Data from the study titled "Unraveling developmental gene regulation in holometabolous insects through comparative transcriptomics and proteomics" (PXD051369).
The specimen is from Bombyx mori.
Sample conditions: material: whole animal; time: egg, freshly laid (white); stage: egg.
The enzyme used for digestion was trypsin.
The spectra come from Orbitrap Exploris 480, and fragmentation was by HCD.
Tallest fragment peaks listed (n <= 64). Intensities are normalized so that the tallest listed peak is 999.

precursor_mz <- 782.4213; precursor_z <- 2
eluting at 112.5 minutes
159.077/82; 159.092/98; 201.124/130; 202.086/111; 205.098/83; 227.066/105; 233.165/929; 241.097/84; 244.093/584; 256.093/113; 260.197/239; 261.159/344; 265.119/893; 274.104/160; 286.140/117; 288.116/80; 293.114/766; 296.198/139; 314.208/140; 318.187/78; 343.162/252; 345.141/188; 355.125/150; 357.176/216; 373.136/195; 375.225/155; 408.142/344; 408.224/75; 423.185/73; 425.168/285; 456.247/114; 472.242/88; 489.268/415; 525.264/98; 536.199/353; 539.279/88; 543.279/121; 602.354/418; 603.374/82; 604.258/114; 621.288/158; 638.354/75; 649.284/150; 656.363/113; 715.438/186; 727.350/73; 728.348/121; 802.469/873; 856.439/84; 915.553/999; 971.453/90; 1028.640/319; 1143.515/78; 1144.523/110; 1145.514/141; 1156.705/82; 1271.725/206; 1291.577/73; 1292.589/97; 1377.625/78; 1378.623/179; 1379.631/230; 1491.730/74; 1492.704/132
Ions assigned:
201.124: int. IS
244.093: int. DQ
260.197: y2
265.119: a2
293.114: b2
296.198: int. IIS-H2O
314.208: int. IIS
343.162: int. IND
355.125: int. EDQ-H2O
357.176: int. DQI
373.136: int. EDQ
375.225: y3
408.142: b3
456.247: int. IIND
472.242: y4-NH3
489.268: y4
536.199: b4
602.354: y5
621.288: a5
649.284: b5
715.438: y6
802.469: y7
915.553: y8
1028.640: y9
1156.705: y10
1271.725: y11
Candidate peptides:
1. YEDQIISIINDLK: 99%
Mods: none
Error: +5.7 ppm
Share of listed intensity explained: 62%
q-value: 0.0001
Neutral mass: 1562.828 Da